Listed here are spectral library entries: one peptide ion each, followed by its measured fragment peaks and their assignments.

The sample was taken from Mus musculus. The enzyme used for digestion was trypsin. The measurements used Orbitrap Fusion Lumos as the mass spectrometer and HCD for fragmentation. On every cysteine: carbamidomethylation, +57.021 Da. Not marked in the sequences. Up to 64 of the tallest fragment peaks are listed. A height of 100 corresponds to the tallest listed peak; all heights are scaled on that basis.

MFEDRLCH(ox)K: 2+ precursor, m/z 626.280
```text
120.080 (9.18) (immonium F)
129.102 (8.15) (y(1)-H2O)
130.085 (8.26) (y(1)-NH3)
136.075 (3.41)
143.117 (3.35)
147.112 (18.48) (y(1))
206.099 (19.73)
249.159 (3.92)
251.120 (100.00) (a(2))
279.115 (18.34) (b(2))
283.139 (17.91) (y(2)-NH3)
300.166 (13.96) (y(2))
365.192 (4.89) (y(5) 2+)
408.157 (3.02) (b(3))
422.707 (12.97) (y(6) 2+)
443.167 (2.82) (y(3)-NH3)
460.195 (8.82) (y(3))
478.221 (3.47) (y(7)-H2O 2+)
487.227 (17.41) (y(7) 2+)
530.234 (2.70)
543.246 (3.18)
551.756 (3.39) (y(8)-H2O 2+)
552.250 (2.68) (y(8)-NH3 2+)
560.761 (54.23) (y(8) 2+)
562.236 (2.78)
573.279 (7.14) (y(4))
580.777 (4.26)
581.274 (4.81)
585.276 (5.40)
593.768 (4.16)
594.279 (9.99)
596.759 (2.73)
608.766 (3.96)
617.274 (8.06) (prec-H2O 2+)
617.772 (13.33) (prec-NH3 2+)
665.431 (10.80)
679.282 (9.25) (b(5))
698.300 (5.59)
716.309 (2.56)
729.378 (19.41) (y(5))
764.369 (5.04) (a(6))
792.365 (6.79) (b(6))
804.204 (2.51)
821.357 (3.74)
827.345 (7.99)
832.408 (2.84)
844.404 (32.30) (y(6))
845.346 (5.69)
861.387 (6.46)
924.402 (5.27) (a(7))
938.413 (3.60)
952.397 (18.36) (b(7))
955.434 (11.18) (y(7)-H2O)
956.426 (15.31) (y(7)-NH3)
968.402 (2.71)
969.422 (21.11)
973.445 (87.60) (y(7))
992.422 (9.81)
995.472 (4.40)
1078.455 (2.54)
1103.491 (7.82) (y(8)-NH3)
1105.448 (16.35) (b(8))
1120.513 (66.54) (y(8))
1123.459 (13.10)
```
Match probability: 90%